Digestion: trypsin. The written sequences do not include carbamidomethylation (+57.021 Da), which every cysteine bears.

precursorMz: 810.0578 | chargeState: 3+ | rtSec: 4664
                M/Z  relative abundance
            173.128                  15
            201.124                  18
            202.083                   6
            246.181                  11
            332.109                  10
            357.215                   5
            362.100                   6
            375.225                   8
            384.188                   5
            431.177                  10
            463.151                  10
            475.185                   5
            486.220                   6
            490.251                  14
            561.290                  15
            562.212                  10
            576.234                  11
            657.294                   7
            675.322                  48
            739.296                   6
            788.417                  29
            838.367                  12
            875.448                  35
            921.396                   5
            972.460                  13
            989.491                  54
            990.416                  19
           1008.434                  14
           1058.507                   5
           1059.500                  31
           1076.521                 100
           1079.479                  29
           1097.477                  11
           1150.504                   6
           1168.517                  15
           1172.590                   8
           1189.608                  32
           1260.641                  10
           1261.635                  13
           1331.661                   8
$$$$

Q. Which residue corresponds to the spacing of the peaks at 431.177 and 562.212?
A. The gap is 131.035, which matches methionine (M), residue mass 131.040.

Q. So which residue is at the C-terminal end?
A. K, lysine.

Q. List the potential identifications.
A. VTDDMIYTSAAALSNSLNADEVK, 99%

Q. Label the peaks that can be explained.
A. 173.128: a2, 201.124: b2, 202.083: internal-SN, 246.181: y2, 332.109: internal-TDD, 357.215: y3-H2O, 362.100: internal-DDM, 375.225: y3, 431.177: b4, 463.151: internal-TDDM, 475.185: internal-DDMI, 490.251: y4, 561.290: y5, 562.212: b5, 657.294: b6-H2O, 788.417: y7, 838.367: b7, 875.448: y8, 921.396: b8-H2O, 972.460: y9-NH3, 989.491: y9, 1008.434: b9-H2O, 1058.507: y10-H2O, 1059.500: y10-NH3, 1076.521: y10, 1079.479: b10-H2O, 1097.477: b10, 1150.504: b11-H2O, 1168.517: b11, 1172.590: y11-NH3, 1189.608: y11, 1260.641: y12, 1261.635: y12 13C

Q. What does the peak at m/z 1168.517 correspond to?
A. m/z 1168.517 is due to b11, that is, the first 11 residues (VTDDMIYTSAA), charge 1+.

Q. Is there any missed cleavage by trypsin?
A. No, none.